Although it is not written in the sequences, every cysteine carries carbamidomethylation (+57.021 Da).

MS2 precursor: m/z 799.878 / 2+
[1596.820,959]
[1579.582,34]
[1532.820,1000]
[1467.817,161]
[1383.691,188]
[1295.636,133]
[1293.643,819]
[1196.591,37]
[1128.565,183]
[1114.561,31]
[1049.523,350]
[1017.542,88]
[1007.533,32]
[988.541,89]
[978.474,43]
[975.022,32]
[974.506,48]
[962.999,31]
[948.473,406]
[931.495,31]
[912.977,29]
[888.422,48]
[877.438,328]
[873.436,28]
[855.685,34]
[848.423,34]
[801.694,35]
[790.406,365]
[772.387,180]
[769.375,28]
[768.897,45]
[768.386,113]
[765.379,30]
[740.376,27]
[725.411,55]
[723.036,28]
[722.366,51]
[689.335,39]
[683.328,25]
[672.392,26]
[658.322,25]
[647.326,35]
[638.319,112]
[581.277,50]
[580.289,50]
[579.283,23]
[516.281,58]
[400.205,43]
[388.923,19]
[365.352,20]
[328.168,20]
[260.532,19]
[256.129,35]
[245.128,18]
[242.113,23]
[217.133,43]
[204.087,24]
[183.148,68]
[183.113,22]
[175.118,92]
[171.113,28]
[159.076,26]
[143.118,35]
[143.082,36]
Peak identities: 159.076 -> b2, 175.118 -> y1, 242.113 -> b3-CH4SO, 256.129 -> internal ASP, 638.319 -> y13-H2O²⁺, 647.326 -> y13²⁺, 658.322 -> b7-CH4SO, 790.406 -> y8, 877.438 -> y9, 948.473 -> y10, 1049.523 -> y11, 1196.591 -> y12, 1293.643 -> y13
ID: SAM(+15.99)PFTASPASSTTAR (confident)
PTMs: oxidation on M3
Elemental formula: C66H107N19O25S
Cleavages seen: 8 of 15
Species: Homo sapiens
Measured neutral mass: 1597.741 Da
Order taken from the database: S1-A2, P9-A15

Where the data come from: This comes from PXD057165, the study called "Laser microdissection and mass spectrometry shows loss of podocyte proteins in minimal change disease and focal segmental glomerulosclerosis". This sample is of Homo sapiens origin. Recorded for this sample: material: kidney glomeruli (laser-microdissected, FFPE biopsy); clinical group: primary focal segmental glomerulosclerosis. For digestion, trypsin was used. Spectrometer: Q Exactive.